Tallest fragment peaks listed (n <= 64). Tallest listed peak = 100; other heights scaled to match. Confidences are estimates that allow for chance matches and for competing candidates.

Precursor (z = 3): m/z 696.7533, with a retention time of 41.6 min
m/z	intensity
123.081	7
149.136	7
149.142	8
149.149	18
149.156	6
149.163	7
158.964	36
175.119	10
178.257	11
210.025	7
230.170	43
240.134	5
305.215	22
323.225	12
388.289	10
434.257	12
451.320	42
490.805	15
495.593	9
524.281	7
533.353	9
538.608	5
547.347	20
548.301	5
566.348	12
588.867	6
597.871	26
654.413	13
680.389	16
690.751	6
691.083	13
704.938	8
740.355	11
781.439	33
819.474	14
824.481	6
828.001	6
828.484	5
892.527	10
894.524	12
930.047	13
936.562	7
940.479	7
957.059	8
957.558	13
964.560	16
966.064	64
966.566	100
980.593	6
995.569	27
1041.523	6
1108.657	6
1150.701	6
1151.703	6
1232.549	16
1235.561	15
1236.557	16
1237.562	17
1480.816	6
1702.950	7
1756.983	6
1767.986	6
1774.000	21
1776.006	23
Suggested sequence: [TMTpro]-ENK[TMTpro]ITITNDK[TMTpro] (prob. 99%)
PTMs: a TMTpro tag on the N-terminus, a TMTpro tag on K3 and a TMTpro tag on K10 | Chemical formula: C73[13C]21H161N17[15N]6O28 | Calculated monoisotopic mass: 2087.2408 Da | Matched intensity: 34% | Bonds covered: 9 of 9 | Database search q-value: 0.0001 | Neutral mass: 2087.238 Da | Stretches of unproven order: none
Matched peaks:
- 305.215: cleaved tag
- 434.257: b1
- 451.320: y1
- 490.805: b3²⁺
- 547.347: b4²⁺
- 548.301: b2
- 566.348: y2
- 588.867: b5-H2O²⁺
- 597.871: b5²⁺
- 654.413: b6²⁺
- 680.389: y3
- 690.751: precursor-H2O³⁺
- 691.083: precursor-NH3³⁺
- 704.938: b7²⁺
- 781.439: y4
- 819.474: b9²⁺
- 828.001: y9²⁺
- 894.524: y5
- 980.593: b3
- 995.569: y6
- 1108.657: y7

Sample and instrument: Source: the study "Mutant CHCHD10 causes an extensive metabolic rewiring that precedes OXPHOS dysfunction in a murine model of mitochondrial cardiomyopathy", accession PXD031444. Source species: Mus musculus. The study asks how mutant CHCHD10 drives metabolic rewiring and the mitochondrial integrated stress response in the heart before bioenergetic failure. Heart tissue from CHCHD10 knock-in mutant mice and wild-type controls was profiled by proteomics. The sample: material: heart. Protease: trypsin. Acquired on Orbitrap Fusion Lumos with HCD.